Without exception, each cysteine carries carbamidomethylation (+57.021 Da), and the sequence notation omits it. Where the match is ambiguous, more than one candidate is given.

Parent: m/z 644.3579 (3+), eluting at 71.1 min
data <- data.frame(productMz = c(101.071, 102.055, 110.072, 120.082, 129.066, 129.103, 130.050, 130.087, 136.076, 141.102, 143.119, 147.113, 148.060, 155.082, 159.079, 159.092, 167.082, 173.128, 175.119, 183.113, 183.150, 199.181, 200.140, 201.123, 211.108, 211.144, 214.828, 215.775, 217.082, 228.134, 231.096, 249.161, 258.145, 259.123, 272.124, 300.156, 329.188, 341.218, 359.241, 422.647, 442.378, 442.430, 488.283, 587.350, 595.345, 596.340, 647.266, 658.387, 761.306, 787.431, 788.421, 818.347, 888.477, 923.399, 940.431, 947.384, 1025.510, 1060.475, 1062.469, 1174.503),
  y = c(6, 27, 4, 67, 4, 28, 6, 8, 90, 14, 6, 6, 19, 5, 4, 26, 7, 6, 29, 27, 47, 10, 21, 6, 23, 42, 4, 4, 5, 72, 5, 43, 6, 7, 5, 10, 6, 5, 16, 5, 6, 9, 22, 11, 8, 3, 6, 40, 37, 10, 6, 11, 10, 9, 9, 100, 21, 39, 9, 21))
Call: YIPIIGVDATTEAVEAIR (high, 90%)
Mods: none
Elemental formula: C87H143N21O28
Monoisotopic mass: 1930.0411 Da
Precursor error: +5.5 ppm
Backbone bonds with an ion: 7 of 17
Protein match: D-galactose/methyl-galactoside binding periplasmic protein MglB (mglB, A0A0B7GP39)
Ion assignments: 102.06 = immonium E, 136.08 = immonium Y, 175.12 = y1, 249.16 = a2, 272.12 = GVD internal, 300.16 = EAV internal, 359.24 = y3, 488.28 = y4, 587.35 = y5, 595.35 = PIIGVD internal, 658.39 = y6, 787.43 = y7, 888.48 = y8

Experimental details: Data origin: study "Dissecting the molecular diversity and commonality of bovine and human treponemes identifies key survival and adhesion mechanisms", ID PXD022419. Sample details: material: cell pellet. The sample was digested using trypsin. The mass spectrometer was Q Exactive.